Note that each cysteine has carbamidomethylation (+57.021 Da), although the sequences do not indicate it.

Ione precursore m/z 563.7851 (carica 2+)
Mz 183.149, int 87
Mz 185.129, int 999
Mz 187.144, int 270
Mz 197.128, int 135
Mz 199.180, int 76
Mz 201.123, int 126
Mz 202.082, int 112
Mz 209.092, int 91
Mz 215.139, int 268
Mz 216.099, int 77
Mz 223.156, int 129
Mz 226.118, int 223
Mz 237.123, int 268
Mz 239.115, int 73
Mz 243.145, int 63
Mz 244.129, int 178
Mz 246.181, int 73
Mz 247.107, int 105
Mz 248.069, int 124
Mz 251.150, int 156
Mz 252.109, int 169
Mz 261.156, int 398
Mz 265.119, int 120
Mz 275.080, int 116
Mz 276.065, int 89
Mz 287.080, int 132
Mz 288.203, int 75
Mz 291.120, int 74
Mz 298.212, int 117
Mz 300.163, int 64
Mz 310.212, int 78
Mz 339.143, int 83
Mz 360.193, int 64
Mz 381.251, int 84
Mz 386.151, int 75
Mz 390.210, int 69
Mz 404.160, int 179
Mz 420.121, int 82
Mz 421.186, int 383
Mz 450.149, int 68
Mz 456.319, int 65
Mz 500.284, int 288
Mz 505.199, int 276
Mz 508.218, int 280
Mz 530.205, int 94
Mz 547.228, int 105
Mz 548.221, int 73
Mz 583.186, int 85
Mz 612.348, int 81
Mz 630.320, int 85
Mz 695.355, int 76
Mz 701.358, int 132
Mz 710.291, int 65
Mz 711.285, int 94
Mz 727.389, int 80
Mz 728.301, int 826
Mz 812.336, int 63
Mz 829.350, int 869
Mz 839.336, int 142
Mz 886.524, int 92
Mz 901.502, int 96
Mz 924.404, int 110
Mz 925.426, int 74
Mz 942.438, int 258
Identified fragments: b2 (185.129); y7 (829.350); y6 (728.301); y2 (261.156); y3 (421.186); y4 (508.218); internal LT-CO (187.144); internal LT (215.139); internal TY-CO (237.123); y8 (942.438); y3-NH3 (404.160); y2-NH3 (244.129); internal LT-H2O (197.128); internal SC (248.069); internal TY (265.119); b3 (298.212); internal CN (275.080); y5-H2O (547.228); internal TY-H2O (247.107); b4-H2O (381.251); y6-H2O (710.291); y2-H2O (243.145)
Top candidate: ALLTYGSCNK, almost certain
PTMs: only the fixed ones
Formula: C48H79N13O16S
Calculated monoisotopic mass: 1125.5488 Da
Matched intensity: 59%
Backbone bonds with an ion: 6 of 9
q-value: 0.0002

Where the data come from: Enzymatic digestion was performed using trypsin. Which instrument and fragmentation? Q Exactive and HCD.